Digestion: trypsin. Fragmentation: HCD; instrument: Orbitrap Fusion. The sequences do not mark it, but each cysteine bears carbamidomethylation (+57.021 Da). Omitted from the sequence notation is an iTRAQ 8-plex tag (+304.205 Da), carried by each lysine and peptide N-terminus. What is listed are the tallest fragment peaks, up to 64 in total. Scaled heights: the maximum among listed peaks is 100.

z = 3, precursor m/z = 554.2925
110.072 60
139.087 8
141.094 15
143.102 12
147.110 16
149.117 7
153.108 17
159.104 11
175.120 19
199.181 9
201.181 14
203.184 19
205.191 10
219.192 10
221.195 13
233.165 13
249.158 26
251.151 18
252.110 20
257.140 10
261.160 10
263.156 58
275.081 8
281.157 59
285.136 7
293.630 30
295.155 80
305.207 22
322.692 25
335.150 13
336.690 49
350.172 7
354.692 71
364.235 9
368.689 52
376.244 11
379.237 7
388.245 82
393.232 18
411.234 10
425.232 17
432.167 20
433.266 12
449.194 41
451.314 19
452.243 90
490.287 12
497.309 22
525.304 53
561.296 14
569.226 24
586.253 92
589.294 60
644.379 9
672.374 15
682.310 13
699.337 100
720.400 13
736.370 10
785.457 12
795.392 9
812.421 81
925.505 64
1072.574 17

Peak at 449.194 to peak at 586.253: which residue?
The peaks are 137.059 apart, matching histidine (H) with residue mass 137.059.

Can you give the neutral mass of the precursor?
1659.856 Da, where the mass equals 3 times (m/z − 1.00728).

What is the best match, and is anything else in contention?
M(ox)HFLILHNCR [99%]

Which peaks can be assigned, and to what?
- immonium H, 110.072
- y1, 175.120
- int FL-CO, 233.165
- int LH, 251.151
- int HN, 252.110
- int HF-CO, 257.140
- int FL, 261.160
- int NC, 275.081
- int HF, 285.136
- y4(2+), 293.630
- b2(2+), 295.155
- y2, 335.150
- y5(2+), 350.172
- int ILH, 364.235
- b3(2+), 368.689
- b4(2+), 425.232
- y3-NH3, 432.167
- y3, 449.194
- y4-NH3, 569.226
- y4, 586.253
- b3-CH4SO, 672.374
- y5-NH3, 682.310
- y5, 699.337
- b3, 736.370
- y6-NH3, 795.392
- y6, 812.421
- y7, 925.505
- y8, 1072.574

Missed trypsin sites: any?
None were missed.

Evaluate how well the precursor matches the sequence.
-5.3 ppm, based on a calculated m/z of 554.2954.

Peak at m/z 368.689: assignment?
What appears at m/z 368.689 is b3(2+), namely the first 3 residues (MHF), charge 2+.